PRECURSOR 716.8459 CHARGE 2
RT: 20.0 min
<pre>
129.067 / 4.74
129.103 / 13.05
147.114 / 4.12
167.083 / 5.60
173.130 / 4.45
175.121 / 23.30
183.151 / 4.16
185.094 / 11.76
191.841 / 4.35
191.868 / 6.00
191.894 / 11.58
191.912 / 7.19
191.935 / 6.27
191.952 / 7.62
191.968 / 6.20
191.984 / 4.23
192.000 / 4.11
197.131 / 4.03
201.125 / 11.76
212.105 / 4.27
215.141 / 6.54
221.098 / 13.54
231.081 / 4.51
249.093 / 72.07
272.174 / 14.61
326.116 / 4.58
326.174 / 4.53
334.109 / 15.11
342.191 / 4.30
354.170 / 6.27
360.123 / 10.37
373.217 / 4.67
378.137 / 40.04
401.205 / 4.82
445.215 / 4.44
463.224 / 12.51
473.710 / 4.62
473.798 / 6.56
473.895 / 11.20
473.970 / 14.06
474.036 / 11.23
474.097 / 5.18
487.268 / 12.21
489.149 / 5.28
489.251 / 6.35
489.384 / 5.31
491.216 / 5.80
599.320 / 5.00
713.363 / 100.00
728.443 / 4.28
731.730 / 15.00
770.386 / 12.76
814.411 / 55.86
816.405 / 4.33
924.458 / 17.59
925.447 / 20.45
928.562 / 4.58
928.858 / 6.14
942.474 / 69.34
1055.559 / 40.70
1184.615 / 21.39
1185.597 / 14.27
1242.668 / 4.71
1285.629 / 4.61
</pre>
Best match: M[Oxidation]TEIQTPENTPR [0.99]
Formula: C58H97N17O23S; Precursor mass error: +7.6 ppm; Bonds covered: 9 of 11; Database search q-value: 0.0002; Protein: Structural maintenance of chromosomes protein 4 (SMC4, Q9NTJ3); Organism: Homo sapiens; Observed mass: 1431.677 Da; Residues the ladder does not order: M1-T2, P7-E8
Assignments:
m/z 175.12: y1
m/z 185.09: b2-CH4SO
m/z 221.10: a2
m/z 231.08: b2-H2O
m/z 249.09: b2
m/z 272.17: y2
m/z 360.12: b3-H2O
m/z 373.22: y3
m/z 378.14: b3
m/z 463.22: y8-NH3 2+
m/z 487.27: y4
m/z 491.22: b4
m/z 713.36: y6
m/z 814.41: y7
m/z 924.46: y8-H2O
m/z 925.45: y8-NH3
m/z 942.47: y8
m/z 1055.56: y9
m/z 1184.62: y10

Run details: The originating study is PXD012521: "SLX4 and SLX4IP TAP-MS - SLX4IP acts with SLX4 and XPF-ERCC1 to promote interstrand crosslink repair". The biological source of the sample is Homo sapiens. Sample details: strain: HEK293T; material: cells; treatment: mitomycin C; dose: 100 ng/ml; time: 24 h; extract: tandem affinity purification (streptavidin and S-protein beads). Digestion of the proteins employed trypsin. Setup: Q Exactive, HCD.